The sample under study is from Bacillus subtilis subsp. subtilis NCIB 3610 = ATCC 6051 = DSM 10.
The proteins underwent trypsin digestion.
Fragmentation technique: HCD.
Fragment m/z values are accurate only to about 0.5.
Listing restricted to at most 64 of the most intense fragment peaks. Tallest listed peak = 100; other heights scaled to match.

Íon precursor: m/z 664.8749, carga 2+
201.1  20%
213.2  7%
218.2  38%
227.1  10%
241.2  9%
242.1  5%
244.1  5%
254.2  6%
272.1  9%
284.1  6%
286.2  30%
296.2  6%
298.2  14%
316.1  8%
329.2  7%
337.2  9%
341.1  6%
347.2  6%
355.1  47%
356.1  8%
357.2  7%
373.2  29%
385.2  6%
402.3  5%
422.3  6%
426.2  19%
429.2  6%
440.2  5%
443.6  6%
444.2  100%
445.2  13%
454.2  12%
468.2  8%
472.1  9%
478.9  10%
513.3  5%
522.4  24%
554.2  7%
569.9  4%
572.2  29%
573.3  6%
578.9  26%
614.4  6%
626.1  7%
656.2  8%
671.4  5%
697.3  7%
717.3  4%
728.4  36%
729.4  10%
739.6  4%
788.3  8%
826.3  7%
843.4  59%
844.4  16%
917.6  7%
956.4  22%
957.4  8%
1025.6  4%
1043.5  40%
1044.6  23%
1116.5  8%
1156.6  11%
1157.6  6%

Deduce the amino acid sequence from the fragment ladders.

Since the precursor at m/z 664.8749 has charge 2+, its neutral mass is 1327.735 Da.

Reading from the C-terminal end, the y series starts at water plus a proton (19.018):
y2 218.2: +199.2 = a gap that fits A + K/Q (order open)
y3 347.2: +129.0 = E
y4 444.2: +97.0 = P
y5 572.2: +128.0 = K/Q
y6 671.4: +99.2 = V
y7 728.4: +57.0 = G
y8 843.4: +115.0 = D
y9 956.4: +113.0 = L/I
y10 1043.5: +87.1 = S
y11 1156.6: +113.1 = L/I
The gap from the last y ion to the whole peptide (MH+) is 172.1, which corresponds to a gap that fits A + T, or D + G (order open)

b series, N-terminal end first, starting from the mass of a proton (1.007):
b? 286.2: +285.2 = a gap that fits E + R, or V + W (order open)
b? 373.2: +87.0 = S

The steps fix <172.1>LSLDGV(K/Q)PE<199.2>, where a mass stands for residues that they leave open. I and L are not distinguished.

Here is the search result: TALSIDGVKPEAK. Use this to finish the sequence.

172.1 Da is TA, whose residues add up to 172.085.
199.2 Da is AK, whose residues add up to 199.132.
Total: 1327.735 Da calculated, 1327.735 Da from the precursor.

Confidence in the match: 0.99
Ions assigned: y2-17 = 201.1 | y2 = 218.2 | b3 = 286.2 | y3-18 = 329.2 | y3 = 347.2 | b4-18 = 355.1 | b4-18 iso1 = 356.1 | b4 = 373.2 | y8^2 = 422.3 | y4-18 = 426.2 | y4 = 444.2 | y4 iso1 = 445.2 | b5-18 = 468.2 | y9^2 = 478.9 | y10^2 = 522.4 | y5-18 = 554.2 | y5 = 572.2 | y11^2 = 578.9 | y12^2 = 614.4 | y6 = 671.4 | y7 = 728.4 | y7 iso1 = 729.4 | y8 = 843.4 | y8 iso1 = 844.4 | y9 = 956.4 | y9 iso1 = 957.4 | y10-18 = 1025.6 | y10 = 1043.5 | y10 iso1 = 1044.6 | y11 = 1156.6 | y11 iso1 = 1157.6